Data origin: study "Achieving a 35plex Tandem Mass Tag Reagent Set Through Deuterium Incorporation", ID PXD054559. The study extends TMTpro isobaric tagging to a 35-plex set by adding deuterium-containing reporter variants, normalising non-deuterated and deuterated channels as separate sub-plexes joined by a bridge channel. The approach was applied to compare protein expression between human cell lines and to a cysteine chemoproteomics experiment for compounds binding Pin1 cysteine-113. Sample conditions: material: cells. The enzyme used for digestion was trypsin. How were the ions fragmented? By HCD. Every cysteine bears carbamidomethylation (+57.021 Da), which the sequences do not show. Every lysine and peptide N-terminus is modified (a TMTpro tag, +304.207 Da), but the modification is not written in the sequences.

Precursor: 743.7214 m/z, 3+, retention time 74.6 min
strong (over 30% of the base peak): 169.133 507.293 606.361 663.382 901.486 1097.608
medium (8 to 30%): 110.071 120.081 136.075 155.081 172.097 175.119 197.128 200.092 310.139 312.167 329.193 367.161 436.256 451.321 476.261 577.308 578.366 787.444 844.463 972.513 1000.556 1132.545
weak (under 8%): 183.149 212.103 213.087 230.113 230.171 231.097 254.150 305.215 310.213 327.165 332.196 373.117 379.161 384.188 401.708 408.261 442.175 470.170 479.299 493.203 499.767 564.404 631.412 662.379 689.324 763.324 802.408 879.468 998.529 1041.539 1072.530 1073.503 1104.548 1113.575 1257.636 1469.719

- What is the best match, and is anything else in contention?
  - MAVGPPDCPVGGPLTFPGR (confidence 99%)

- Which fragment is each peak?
  120.081 → imm F
155.081 → internal GP
169.133 → internal PV-CO
175.119 → y1
197.128 → internal PV
212.103 → internal GGP
213.087 → internal PD
254.150 → internal VGP
305.215 → intact tag
310.139 → internal PPD
312.167 → y3-NH3
329.193 → y3
367.161 → internal GPPD
373.117 → internal PDC
408.261 → a1
436.256 → b1
470.170 → internal PPDC
476.261 → y4
479.299 → a2
507.293 → b2
577.308 → y5
578.366 → a3
606.361 → b3
663.382 → b4
787.444 → y7
844.463 → y8
901.486 → y9
972.513 → b7
1000.556 → y10
1097.608 → y11
1104.548 → a8
1132.545 → b8
1257.636 → y12
1469.719 → y14

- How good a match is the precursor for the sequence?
  A theoretical m/z of 743.7208 puts the error at +0.8 ppm.